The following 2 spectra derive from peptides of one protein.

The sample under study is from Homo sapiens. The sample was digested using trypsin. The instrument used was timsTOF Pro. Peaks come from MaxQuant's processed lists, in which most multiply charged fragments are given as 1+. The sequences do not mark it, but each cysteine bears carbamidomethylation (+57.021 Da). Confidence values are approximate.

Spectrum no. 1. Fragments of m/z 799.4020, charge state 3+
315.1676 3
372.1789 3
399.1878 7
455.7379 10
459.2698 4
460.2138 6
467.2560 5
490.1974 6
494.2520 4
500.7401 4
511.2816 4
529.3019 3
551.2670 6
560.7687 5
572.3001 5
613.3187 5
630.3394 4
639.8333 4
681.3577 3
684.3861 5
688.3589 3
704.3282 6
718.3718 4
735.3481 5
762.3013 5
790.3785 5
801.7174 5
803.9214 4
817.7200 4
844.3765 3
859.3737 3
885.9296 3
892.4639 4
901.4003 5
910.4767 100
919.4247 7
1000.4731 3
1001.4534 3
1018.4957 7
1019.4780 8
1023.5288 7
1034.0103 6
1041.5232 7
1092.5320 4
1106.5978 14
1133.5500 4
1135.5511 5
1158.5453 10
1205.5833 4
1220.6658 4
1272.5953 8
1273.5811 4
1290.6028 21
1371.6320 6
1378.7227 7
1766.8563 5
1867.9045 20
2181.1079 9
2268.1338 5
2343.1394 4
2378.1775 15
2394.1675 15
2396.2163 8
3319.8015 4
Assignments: 315.1676 = b(3) | 399.1878 = b(4)-NH3 | 455.7379 = y(7) 2+ | 490.1974 = internal TCEV | 511.2816 = b(5)-H2O | 529.3019 = b(5) | 613.3187 = b(6)-NH3 | 630.3394 = b(6) | 681.3577 = y(12)-NH3 2+ | 684.3861 = y(5) | 790.3785 = b(7) | 803.9214 = y(14) 2+ | 892.4639 = y(7)-H2O | 901.4003 = b(8)-H2O | 910.4767 = y(7) | 919.4247 = b(8) | 1000.4731 = b(9)-H2O | 1001.4534 = b(9)-NH3 | 1018.4957 = b(9) | 1041.5232 = y(18) 2+ | 1106.5978 = y(9) | 1158.5453 = b(11)-H2O | 1220.6658 = y(10) | 1272.5953 = b(12)-H2O | 1273.5811 = b(12)-NH3 | 1290.6028 = b(12) | 1378.7227 = y(12) | 1766.8563 = y(15) | 1867.9045 = y(16) | 2181.1079 = y(19) | 2268.1338 = y(20)
Rank 1: QSVTLTCEVTGNPVPEITWHK
Conf.: 99%
Alternative assignments: none found

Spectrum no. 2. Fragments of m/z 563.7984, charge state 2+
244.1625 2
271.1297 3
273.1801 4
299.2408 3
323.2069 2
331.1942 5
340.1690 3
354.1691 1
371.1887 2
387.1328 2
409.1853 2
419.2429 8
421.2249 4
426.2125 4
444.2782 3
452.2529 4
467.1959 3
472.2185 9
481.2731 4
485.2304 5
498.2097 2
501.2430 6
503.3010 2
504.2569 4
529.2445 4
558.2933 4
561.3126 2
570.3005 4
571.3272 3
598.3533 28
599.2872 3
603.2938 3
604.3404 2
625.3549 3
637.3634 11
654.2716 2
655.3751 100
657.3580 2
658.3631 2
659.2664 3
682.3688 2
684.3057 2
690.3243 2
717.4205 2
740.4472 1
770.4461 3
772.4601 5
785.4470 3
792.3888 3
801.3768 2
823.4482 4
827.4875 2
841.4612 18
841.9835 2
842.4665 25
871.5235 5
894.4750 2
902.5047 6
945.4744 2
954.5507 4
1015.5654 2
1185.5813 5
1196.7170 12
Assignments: 244.1625 = y(2) | 331.1942 = y(3) | 421.2249 = y(8) 2+ | 444.2782 = y(4) | 472.2185 = b(4) | 501.2430 = a(5) | 529.2445 = b(5) | 598.3533 = y(6) | 637.3634 = y(7)-H2O | 655.3751 = y(7) | 823.4482 = y(8)-H2O | 841.4612 = y(8) | 954.5507 = y(9)
Rank 1: GDLWGPGLSPK
Conf.: 99%
Alternative assignments: none found

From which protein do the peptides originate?
Hemicentin-1 (HMCN1, Q96RW7).